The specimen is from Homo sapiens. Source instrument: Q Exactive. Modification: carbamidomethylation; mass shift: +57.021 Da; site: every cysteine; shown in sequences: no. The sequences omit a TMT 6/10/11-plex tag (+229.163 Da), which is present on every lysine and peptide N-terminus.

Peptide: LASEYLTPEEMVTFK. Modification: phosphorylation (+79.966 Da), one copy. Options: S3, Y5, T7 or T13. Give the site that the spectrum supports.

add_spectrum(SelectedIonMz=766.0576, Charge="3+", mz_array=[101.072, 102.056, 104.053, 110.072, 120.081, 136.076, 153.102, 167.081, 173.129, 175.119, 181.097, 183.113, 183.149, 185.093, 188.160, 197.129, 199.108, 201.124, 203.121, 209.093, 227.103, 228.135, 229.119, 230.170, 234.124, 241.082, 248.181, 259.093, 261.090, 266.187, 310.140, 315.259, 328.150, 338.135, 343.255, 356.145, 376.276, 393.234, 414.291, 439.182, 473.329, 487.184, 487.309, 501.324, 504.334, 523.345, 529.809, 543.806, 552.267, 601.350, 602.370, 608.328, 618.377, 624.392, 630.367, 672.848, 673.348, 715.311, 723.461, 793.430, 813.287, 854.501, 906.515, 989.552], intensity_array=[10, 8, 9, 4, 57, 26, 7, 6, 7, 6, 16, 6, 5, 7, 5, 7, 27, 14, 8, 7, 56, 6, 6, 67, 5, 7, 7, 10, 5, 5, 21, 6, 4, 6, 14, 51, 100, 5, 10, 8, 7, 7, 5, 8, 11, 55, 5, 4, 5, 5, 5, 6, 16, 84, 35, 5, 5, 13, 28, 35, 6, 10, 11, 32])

ion(s): b5 at 793.430 and b6 at 906.515 | fits: T7 | does not fit: Y5. b4 at 630.367, b5 at 793.430 and b6 at 906.515 can be explained by T7 but not by S3. The fragment evidence, y3 at 624.392, y4 at 723.461 and y5 at 854.501, agrees with T7 but not with T13. T7 is the site: LASEYLT(+79.97)PEEMVTFK.

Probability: 0.99
Identified fragments:
376.28 y1
523.35 y2
624.39 y3
723.46 y4
854.50 y5
343.26 b1
414.29 b2
501.32 b3
630.37 b4
793.43 b5
906.52 b6
989.55 b7-H3PO4
315.26 a1
473.33 a3
602.37 a4
173.13 int. VT-CO
183.11 int. VT-H2O
199.11 int. PE-CO
201.12 int. VT
209.09 int. PE-H2O
227.10 int. PE
241.08 int. EE-H2O
259.09 int. EE
261.09 int. EM
338.14 int. PEE-H2O
356.15 int. PEE
487.18 int. PEEM
102.06 E immonium
104.05 M immonium
120.08 F immonium
136.08 Y immonium
230.17 whole tag